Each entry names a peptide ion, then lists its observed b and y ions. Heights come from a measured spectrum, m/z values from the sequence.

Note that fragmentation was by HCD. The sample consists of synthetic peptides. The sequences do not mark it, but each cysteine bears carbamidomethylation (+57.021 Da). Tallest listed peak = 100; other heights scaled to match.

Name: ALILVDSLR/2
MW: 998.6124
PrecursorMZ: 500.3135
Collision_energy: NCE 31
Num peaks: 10
175.119 7 y1
185.128 41 b2
298.213 27 b3
375.235 17 y3
408.253 3 y7^2+
411.297 4 b4
490.262 28 y4
589.330 76 y5
702.414 100 y6
815.499 55 y7

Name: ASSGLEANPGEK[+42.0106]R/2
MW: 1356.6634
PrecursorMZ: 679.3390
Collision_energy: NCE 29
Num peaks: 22
159.076 4 b2
175.119 4 y1
303.130 6 b4
345.224 9 y2
371.696 1 y6^2+
416.214 9 b5
471.736 1 y8^2+
474.267 1 y3
528.278 1 y9^2+
531.289 6 y4
545.257 8 b6
600.304 3 y11^2+
616.294 5 b7
628.341 100 y5
643.820 1 y12^2+
730.337 5 b8
742.384 45 y6
813.421 55 y7
942.464 58 y8
1055.548 8 y9
1112.569 10 y10
1199.601 6 y11

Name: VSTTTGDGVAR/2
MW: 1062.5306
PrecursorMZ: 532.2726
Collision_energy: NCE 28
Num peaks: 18
175.119 3 y1
187.108 29 b2
246.156 6 y2
288.155 4 b3
338.175 5 y7^2+
345.224 3 y3
388.698 8 y8^2+
389.203 6 b4
402.246 21 y4
439.222 19 y9^2+
482.738 8 y10^2+
490.251 3 b5
517.273 22 y5
574.294 97 y6
675.342 100 y7
776.390 67 y8
877.437 54 y9
964.469 32 y10

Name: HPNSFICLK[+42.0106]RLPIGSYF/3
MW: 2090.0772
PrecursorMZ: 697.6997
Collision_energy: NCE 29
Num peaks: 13
166.086 100 y1
235.119 78 b2
329.150 71 y2
583.262 15 b5
648.338 34 b10^2+
683.340 20 y6
704.880 42 b11^2+
753.406 8 b12^2+
809.948 45 b13^2+
838.459 28 b14^2+
881.975 89 b15^2+
952.525 6 y8
963.506 31 b16^2+

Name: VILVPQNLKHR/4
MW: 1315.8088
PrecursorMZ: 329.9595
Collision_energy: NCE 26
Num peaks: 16
175.119 12 y1
213.160 38 b2
277.182 1 y4^2+
298.175 21 y7^3+
312.178 15 y2
326.244 17 b3
334.204 5 y5^2+
398.233 10 y6^2+
425.312 2 b4
440.273 10 y3
446.759 100 y7^2+
496.293 9 y8^2+
553.357 5 y4
667.400 15 y5
795.458 6 y6
892.511 2 y7

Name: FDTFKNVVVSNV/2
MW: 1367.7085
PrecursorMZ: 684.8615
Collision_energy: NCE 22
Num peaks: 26
118.086 2 y1
232.129 52 y2
263.103 13 b2
319.161 100 y3
364.150 6 b3
418.230 41 y4
426.716 3 b7^2+
476.250 22 b8^2+
511.219 2 b4
517.298 13 y5
525.785 36 b9^2+
553.814 3 y10^2+
569.301 13 b10^2+
616.366 1 y6
626.322 14 b11^2+
639.314 3 b5
730.409 1 y7
753.357 2 b6
852.425 20 b7
858.504 3 y8
951.493 53 b8
1005.573 3 y9
1050.562 70 b9
1106.620 4 y10
1137.594 20 b10
1251.637 2 b11

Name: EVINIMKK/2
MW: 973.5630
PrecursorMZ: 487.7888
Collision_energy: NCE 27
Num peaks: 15
147.113 24 y1
229.118 41 b2
275.208 17 y2
317.191 7 y5^2+
342.202 4 b3
373.733 39 y6^2+
406.248 26 y3
423.267 11 y7^2+
456.245 5 b4
519.332 20 y4
569.329 5 b5
633.375 75 y5
746.459 100 y6
828.465 5 b7
845.528 3 y7